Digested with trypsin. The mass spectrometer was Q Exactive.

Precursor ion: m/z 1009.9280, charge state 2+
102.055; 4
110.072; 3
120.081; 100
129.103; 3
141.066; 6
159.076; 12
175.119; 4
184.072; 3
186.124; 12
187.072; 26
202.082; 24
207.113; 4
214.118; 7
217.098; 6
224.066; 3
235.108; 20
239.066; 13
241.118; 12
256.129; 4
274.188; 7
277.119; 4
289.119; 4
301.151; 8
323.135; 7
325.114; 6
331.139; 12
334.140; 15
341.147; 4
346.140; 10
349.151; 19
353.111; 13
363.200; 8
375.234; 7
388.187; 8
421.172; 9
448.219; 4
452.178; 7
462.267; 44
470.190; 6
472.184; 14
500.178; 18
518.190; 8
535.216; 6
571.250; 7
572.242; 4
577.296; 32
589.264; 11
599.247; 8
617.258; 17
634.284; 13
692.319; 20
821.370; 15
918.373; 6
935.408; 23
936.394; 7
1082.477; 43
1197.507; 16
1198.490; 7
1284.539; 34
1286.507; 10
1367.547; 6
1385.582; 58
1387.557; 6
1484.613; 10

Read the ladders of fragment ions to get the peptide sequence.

The precursor at m/z 1009.9280, charge 2+, has a neutral mass of 2017.841 Da.

Reading from the C-terminal end, the y series starts at water plus a proton (19.018):
y2 274.188: +255.170 = possibly R + V (order not shown)
y3 375.234: +101.046 = T
y4 462.267: +87.033 = S
y5 577.296: +115.029 = D
y6 692.319: +115.023 = D
y7 821.370: +129.051 = E
y8 935.408: +114.038 = N
y9 1082.477: +147.069 = F
y10 1197.507: +115.030 = D
y11 1284.539: +87.032 = S
y12 1385.582: +101.043 = T
From the last y ion to the intact peptide (MH+): 633.27 = a gap that this step does not resolve

For the b series, read from the N-terminus and start from a proton (1.007):
b 187.072: +186.065 = possibly W, or A + D, or E + G (order not shown)
b 334.140: +147.068 = F
b 421.172: +87.032 = S
b 535.216: +114.044 = N
b 634.284: +99.068 = V
b 1198.490: +564.206 = a gap that this step does not resolve

Putting the steps together: [gap 186.065]FSNVTSDFNEDDST[gap 255.170]. This is not a full sequence.

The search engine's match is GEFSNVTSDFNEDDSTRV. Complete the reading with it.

Gap 186.065 -> GE (186.064)
Gap 255.170 -> RV (255.170)
Calculated mass 2017.850 Da; observed 2017.841 Da.

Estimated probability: 0.99
What each peak is:
mz,ion
274.188,y2
375.234,y3
462.267,y4
577.296,y5
692.319,y6
821.370,y7
935.408,y8
1082.477,y9
1197.507,y10
1284.539,y11
1385.582,y12
187.072,b2
334.140,b3
421.172,b4
535.216,b5
634.284,b6
1198.490,b11
918.373,y8-17
518.190,b5-17
617.258,b6-17
159.076,a2
184.072,int SN-18
186.124,int NV-28
202.082,int SN
207.113,int FS-28
214.118,int NV
217.098,int FS-18
235.108,int FS
277.119,int EF
301.151,int SNV
331.139,int FSN-18
349.151,int FSN
448.219,int FSNV
102.055,Imm-E
120.081,Imm-F